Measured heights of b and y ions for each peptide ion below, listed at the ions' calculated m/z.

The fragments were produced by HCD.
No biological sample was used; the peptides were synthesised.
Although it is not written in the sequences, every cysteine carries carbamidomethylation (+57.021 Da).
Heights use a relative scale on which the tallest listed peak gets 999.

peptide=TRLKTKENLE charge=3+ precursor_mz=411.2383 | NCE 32
148.060  999 y1; 250.171  30 b4²⁺; 258.156  190 b2; 261.145  100 y2; 300.695  30 b5²⁺;
364.742  160 b6²⁺; 371.240  100 b3; 429.264  260 b7²⁺; 486.285  999 b8²⁺; 499.335  280 b4;
542.827  589 b9²⁺; 600.383  60 b5; 632.325  30 y5; 728.478  100 b6; 733.373  30 y6;
857.520  70 b7; 971.563  20 b8

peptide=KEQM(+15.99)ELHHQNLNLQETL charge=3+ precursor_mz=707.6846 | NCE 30
132.102  210 y1; 233.150  500 y2; 258.145  10 b2; 362.192  40 y3; 386.203  10 b3;
490.251  20 y4; 525.245  30 b8²⁺; 589.275  60 b9²⁺; 646.296  180 b10²⁺; 662.281  30 b5;
702.838  260 b11²⁺; 759.860  999 b12²⁺; 775.365  30 b6; 794.908  10 y13²⁺; 816.402  679 b13²⁺;
880.431  440 b14²⁺; 912.424  60 b7; 944.952  300 b15²⁺; 995.476  50 b16²⁺; 1049.483  40 b8;
1177.542  20 b9

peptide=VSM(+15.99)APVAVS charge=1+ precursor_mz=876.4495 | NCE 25
276.155  20 y3; 334.143  130 b3; 405.180  370 b4; 472.277  999 y5; 502.233  180 b5;
543.314  170 y6; 601.301  340 b6; 672.339  759 b7; 690.349  40 y7; 771.407  919 b8;
777.381  20 y8

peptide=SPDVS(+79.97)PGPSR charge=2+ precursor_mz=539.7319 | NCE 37
175.119  150 y1; 185.092  250 b2; 257.143  30 y5²⁺; 300.119  450 b3; 359.204  130 y3;
399.187  50 b4; 416.225  160 y4; 496.216  70 y9²⁺; 513.278  999 y5; 680.276  70 y6;
894.372  70 y8

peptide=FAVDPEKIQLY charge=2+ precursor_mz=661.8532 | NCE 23
182.081  250 y1; 219.113  779 b2; 295.165  749 y2; 318.181  300 b3; 423.224  100 y3;
433.208  719 b4; 445.753  370 y7²⁺; 450.745  10 b8²⁺; 503.266  70 y8²⁺; 514.774  430 b9²⁺;
530.261  20 b5; 536.308  30 y4; 552.800  150 y9²⁺; 571.316  539 b10²⁺; 588.319  20 y10²⁺;
659.304  70 b6; 664.403  40 y5; 787.398  60 b7; 793.445  20 y6; 890.498  999 y7;
900.483  230 b8; 1005.525  579 y8; 1028.541  849 b9; 1104.594  280 y9; 1141.625  180 b10;
1175.631  40 y10

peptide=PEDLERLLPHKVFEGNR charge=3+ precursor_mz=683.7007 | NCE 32
175.119  161 y1; 227.103  107 b2; 342.130  89 b3; 346.183  178 y3; 370.682  89 b6²⁺;
425.233  178 y7²⁺; 427.224  161 b7²⁺; 475.226  107 y4; 483.766  178 b8²⁺; 493.762  71 y8²⁺;
532.293  178 b9²⁺; 542.288  232 y9²⁺; 600.822  161 b10²⁺; 622.294  624 y5; 664.870  606 b11²⁺;
714.404  232 b12²⁺; 721.363  999 y6; 733.423  54 y12²⁺; 740.357  54 b6; 797.944  54 y13²⁺;
849.458  482 y7; 852.459  36 b14²⁺; 853.441  107 b7; 854.486  107 y14²⁺; 912.000  250 y15²⁺;
966.525  535 b8; 976.521  232 y16²⁺; 986.517  107 y8; 1063.578  36 b9; 1083.569  125 y9;
1200.637  161 b10

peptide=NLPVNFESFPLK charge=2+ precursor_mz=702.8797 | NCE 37
147.113  200 y1; 228.134  160 b2; 260.197  100 y2; 325.187  100 b3; 357.250  999 y3;
504.318  240 y4; 589.316  70 y10²⁺; 591.350  260 y5; 720.393  150 y6; 867.461  200 y7;
981.504  559 y8; 1080.572  210 y9; 1177.625  330 y10

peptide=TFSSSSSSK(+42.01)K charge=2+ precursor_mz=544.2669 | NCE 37
147.113  290 y1; 249.123  370 b2; 317.218  300 y2; 336.155  40 b3; 404.250  230 y3;
491.282  200 y4; 578.314  260 y5; 665.346  360 y6; 752.378  320 y7; 839.411  999 y8

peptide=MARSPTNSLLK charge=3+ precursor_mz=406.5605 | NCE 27
147.113  210 y1; 187.144  30 y3²⁺; 203.085  20 b2; 223.613  20 b4²⁺; 260.197  170 y2;
272.139  100 b5²⁺; 322.663  50 b6²⁺; 359.186  20 b3; 373.281  60 y3; 379.684  10 b7²⁺;
386.732  10 y7²⁺; 423.200  20 b8²⁺; 446.218  90 b4; 460.313  150 y4; 508.298  120 y9²⁺;
543.817  999 y10²⁺; 574.356  260 y5; 644.318  60 b6; 675.404  60 y6; 758.361  20 b7;
772.456  10 y7; 845.393  30 b8; 859.488  10 y8; 958.477  20 b9

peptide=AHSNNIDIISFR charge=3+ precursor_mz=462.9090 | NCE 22
175.119  20 y1; 209.103  40 b2; 261.655  80 y4²⁺; 262.614  100 b5²⁺; 296.135  10 b3;
318.197  60 y5²⁺; 319.156  110 b6²⁺; 322.187  60 y2; 375.711  10 y6²⁺; 376.670  160 b7²⁺;
409.219  669 y3; 433.212  40 b8²⁺; 522.303  849 y4; 524.221  999 b5; 635.388  360 y5;
637.305  110 b6; 750.414  809 y6; 752.332  480 b7; 865.416  160 b8

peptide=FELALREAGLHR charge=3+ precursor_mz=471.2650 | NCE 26
175.119  20 y1; 277.118  180 b2; 390.202  20 b3; 419.736  10 y7²⁺; 476.278  60 y8²⁺;
482.283  20 y4; 511.796  240 y9²⁺; 568.338  999 y10²⁺; 632.860  270 y11²⁺